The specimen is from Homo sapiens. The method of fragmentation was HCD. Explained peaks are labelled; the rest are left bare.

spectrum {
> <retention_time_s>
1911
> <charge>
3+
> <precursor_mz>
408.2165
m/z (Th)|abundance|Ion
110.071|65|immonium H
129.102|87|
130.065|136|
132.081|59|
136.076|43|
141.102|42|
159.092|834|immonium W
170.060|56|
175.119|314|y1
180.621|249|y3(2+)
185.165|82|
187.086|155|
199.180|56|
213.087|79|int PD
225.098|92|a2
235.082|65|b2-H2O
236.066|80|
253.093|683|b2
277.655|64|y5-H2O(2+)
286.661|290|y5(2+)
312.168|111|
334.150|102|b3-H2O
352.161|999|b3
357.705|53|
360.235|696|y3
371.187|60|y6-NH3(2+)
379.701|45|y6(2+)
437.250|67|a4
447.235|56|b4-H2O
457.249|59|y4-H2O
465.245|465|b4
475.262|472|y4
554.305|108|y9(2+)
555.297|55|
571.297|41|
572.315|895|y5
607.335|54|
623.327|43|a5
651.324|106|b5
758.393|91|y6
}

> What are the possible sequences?
DHVIWPDGKR
Probability: 99%

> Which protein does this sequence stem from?
S-adenosylhomocysteine hydrolase-like protein 1 (AHCYL1, O43865), residues 424 to 433 (other genes whose proteins hold it: 1).

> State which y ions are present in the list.
y1, y3, y4, y5, y6 and y9.

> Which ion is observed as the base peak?
Assignment for m/z 352.161: b3, i.e. the first 3 residues (DHV), charge 1+.